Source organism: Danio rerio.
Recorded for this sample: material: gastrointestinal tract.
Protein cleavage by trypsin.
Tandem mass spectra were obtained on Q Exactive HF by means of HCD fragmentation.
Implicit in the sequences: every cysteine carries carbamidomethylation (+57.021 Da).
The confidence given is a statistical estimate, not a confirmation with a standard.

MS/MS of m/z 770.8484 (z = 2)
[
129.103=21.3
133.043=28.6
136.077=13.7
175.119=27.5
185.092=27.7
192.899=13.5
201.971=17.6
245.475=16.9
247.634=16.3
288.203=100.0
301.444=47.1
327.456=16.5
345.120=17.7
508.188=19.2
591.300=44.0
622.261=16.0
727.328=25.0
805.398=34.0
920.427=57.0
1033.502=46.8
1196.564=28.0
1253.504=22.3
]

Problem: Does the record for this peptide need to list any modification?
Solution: None to report.

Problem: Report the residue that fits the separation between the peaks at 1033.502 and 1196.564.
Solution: A gap of 163.062 fits tyrosine (Y), residue mass 163.063.

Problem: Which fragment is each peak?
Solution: 288.20 = y2, 920.43 = y7, 1033.50 = y8, 805.40 = y6, 133.04 = imm(C(cam)), 1196.56 = y9, 185.09 = b2, 175.12 = y1, 727.33 = y11^2, 1253.50 = b10, 508.19 = b4, 345.12 = b3, 136.08 = imm(Y)

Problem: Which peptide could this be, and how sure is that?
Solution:
#1 SPCYIDKNCDIR | 0.99

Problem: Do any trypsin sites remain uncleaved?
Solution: Number missed: 1, directly after K7.

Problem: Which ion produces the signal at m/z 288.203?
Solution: Ion: y2. m/z: 288.203. Corresponds to the last 2 residues (IR), charge 1+.